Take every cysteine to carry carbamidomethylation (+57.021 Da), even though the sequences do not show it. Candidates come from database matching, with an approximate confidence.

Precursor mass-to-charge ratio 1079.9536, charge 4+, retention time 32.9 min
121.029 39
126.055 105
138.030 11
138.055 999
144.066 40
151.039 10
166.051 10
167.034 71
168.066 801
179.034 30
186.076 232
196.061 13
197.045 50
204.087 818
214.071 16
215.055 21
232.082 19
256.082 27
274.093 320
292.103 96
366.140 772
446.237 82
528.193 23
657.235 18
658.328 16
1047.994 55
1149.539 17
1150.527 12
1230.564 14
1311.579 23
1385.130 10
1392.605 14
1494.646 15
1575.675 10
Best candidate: none found

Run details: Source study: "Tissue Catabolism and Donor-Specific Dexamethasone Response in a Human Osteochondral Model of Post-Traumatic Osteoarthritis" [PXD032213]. Sample source (organism): Homo sapiens. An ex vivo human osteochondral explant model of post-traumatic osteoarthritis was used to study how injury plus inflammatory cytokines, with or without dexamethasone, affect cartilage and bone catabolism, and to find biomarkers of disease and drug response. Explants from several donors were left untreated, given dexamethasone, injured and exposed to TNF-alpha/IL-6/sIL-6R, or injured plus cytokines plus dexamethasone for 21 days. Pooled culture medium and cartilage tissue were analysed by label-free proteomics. The sample: material: articular cartilage; clinical group: normal (Collins grade 0-1); treatment: no treatment; time: 21 days culture; medium: low-glucose phenol red-free DMEM. The digesting enzyme was trypsin. How were the spectra acquired? On Q Exactive HF-X, using HCD.